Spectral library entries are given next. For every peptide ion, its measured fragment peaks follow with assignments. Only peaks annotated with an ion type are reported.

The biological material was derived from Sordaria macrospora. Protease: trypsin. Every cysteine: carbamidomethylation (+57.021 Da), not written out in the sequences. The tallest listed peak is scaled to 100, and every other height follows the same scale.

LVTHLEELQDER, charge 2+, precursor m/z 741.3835
110.071 21 imm. H
175.119 15 y1
185.165 19 a2
201.122 1 internal-VT
211.118 7 internal-TH-CO
213.159 15 b2
221.102 3 internal-TH-H2O
223.155 4 internal-HL-CO
239.114 26 internal-TH
251.150 7 internal-HL
304.161 65 y2
314.207 2 b3
334.184 2 internal-THL-H2O
352.197 14 internal-THL
402.162 1 y3-NH3
419.188 3 y3
423.271 9 a4
433.255 5 b4-H2O
451.266 15 b4
481.242 2 internal-THLE
536.358 6 a5
546.340 1 b5-H2O
547.245 7 y4
564.351 13 b5
584.783 21 y9²⁺
626.303 2 y10-H2O²⁺
635.306 17 y10²⁺
660.330 15 y5
684.835 3 y11²⁺
693.390 7 b6
732.376 2 precursor-H2O²⁺
771.363 1 y6-H2O
789.374 21 y6
822.432 7 b7
900.402 6 y7-H2O
918.414 82 y7
935.511 4 b8
1031.496 100 y8
1168.560 23 y9
1178.599 12 b10
1269.612 25 y10
1307.658 2 b11
Estimated probability: 99%

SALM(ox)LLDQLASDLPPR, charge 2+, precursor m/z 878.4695
159.077 4 b2
175.119 11 y1
233.133 5 internal-LM(ox)-CO
254.150 3 b3-H2O
261.127 16 internal-LM(ox)
272.160 26 b3
332.164 2 internal-ALM(ox)
351.215 5 y3-H2O
352.199 5 y3-NH3
369.224 84 y3
374.212 11 internal-LM(ox)L
401.184 9 b4-H2O
419.195 27 b4
468.282 9 b5-CH4SO
482.308 47 y4
489.241 4 internal-M(ox)LLD
504.284 9 a5
514.266 8 b5-H2O
532.278 19 b5
581.366 7 b6-CH4SO
597.338 6 y5
627.354 4 b6-H2O
645.366 8 b6
684.368 26 y6
755.407 40 y7
760.393 4 b7
846.475 7 precursor-CH4SO²⁺
868.489 27 y8
888.446 6 b8
937.540 4 b9-CH4SO
978.544 4 y9-H2O
979.518 10 y9-NH3
983.535 3 b9-H2O
996.546 34 y9
1001.530 4 b9
1093.564 3 y10-H2O
1094.536 3 y10-NH3
1111.577 100 y10
1206.648 4 y11-H2O
1224.655 64 y11
1337.739 50 y12
1420.770 7 y13-CH4SO
1484.774 7 b14
Estimated probability: 99%